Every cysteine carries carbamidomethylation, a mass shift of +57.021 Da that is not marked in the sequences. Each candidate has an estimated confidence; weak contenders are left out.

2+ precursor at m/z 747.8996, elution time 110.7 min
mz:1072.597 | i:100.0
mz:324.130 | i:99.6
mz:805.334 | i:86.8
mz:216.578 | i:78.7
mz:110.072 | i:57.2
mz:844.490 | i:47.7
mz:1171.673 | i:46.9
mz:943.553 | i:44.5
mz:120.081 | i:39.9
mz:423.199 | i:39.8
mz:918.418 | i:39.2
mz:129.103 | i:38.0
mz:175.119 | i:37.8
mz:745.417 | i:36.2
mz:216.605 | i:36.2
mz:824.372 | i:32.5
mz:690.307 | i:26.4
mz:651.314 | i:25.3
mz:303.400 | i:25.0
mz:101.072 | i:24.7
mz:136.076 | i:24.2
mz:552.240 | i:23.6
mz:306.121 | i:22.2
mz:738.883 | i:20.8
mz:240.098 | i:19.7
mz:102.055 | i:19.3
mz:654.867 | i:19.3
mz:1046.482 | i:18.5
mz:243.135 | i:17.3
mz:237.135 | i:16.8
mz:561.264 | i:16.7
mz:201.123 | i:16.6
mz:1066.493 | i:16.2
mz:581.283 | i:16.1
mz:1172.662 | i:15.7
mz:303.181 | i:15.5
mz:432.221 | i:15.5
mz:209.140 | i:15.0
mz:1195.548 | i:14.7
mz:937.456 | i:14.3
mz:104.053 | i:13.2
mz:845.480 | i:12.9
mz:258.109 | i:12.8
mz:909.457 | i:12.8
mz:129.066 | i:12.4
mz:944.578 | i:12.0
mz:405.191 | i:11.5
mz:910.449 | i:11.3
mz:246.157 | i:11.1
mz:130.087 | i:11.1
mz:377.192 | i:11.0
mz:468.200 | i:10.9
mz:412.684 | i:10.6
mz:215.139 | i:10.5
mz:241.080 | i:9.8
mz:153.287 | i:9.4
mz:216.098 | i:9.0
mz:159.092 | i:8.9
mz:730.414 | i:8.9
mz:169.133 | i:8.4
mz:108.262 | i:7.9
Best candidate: EGHVEVVSELLQR (confident, 99%)
Elemental formula: C64H107N19O22; Theoretical neutral mass: 1493.7838 Da; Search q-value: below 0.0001; Neutral mass: 1493.785 Da
Assigned peaks: 175.12 [y1], 303.18 [y2], 745.42 [y6], 844.49 [y7], 943.55 [y8], 1072.60 [y9], 1171.67 [y10], 654.87 [y11(2+)], 324.13 [b3], 423.20 [b4], 552.24 [b5], 651.31 [b6], 306.12 [b3-H2O], 405.19 [b4-H2O], 102.06 [a1], 738.88 [parent-H2O(2+)], 209.14 [internal HV-CO], 215.14 [internal EL-CO], 237.14 [internal HV], 243.14 [internal EL], 101.07 [imm(Q)], 110.07 [imm(H)]

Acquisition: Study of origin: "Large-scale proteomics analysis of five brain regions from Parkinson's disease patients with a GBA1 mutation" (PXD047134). The sample is from Homo sapiens. Sample conditions: material: brain tissue; clinical group: idiopathic Parkinson's disease. The enzyme used for digestion was trypsin. MS2 spectra: HCD, acquired on Q Exactive HF.